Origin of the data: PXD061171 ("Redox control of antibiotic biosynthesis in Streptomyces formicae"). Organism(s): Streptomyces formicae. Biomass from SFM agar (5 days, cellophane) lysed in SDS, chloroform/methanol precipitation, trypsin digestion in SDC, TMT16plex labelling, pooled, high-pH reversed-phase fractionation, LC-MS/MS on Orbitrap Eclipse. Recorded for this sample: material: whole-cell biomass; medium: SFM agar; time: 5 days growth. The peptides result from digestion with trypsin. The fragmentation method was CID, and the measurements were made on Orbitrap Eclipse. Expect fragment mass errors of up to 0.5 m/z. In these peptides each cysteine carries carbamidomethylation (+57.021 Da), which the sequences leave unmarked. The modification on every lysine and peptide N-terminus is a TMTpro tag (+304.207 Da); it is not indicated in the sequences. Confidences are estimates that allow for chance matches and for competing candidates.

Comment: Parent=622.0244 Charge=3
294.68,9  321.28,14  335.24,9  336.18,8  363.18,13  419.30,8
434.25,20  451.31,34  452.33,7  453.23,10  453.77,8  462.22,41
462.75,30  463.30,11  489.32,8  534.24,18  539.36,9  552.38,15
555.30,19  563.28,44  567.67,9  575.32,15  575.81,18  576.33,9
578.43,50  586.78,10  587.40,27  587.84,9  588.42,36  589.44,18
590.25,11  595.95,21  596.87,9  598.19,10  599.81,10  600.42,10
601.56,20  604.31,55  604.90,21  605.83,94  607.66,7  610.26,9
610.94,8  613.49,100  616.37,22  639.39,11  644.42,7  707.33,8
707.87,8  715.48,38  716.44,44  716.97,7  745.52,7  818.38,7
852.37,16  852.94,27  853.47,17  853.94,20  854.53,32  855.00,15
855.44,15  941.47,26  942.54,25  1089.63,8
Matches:
1) EPLAPEPTHHK (secure, 99%)
Precursor mass error: +0.7 ppm | Intensity explained: 22% | Bonds covered: 7 of 10 | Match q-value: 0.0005
Fragment matches:
y2(2+) 294.68
y3(2+) 363.18
b1 434.25
y1 451.31
y1+i 452.33
y5(2+) 462.22
y7(2+) 575.81
y2 588.42
y2+i 589.44
y8(2+) 610.94
b3 644.42
b10(2+) or y3-H2O 707.33
b4 715.48
b6 941.47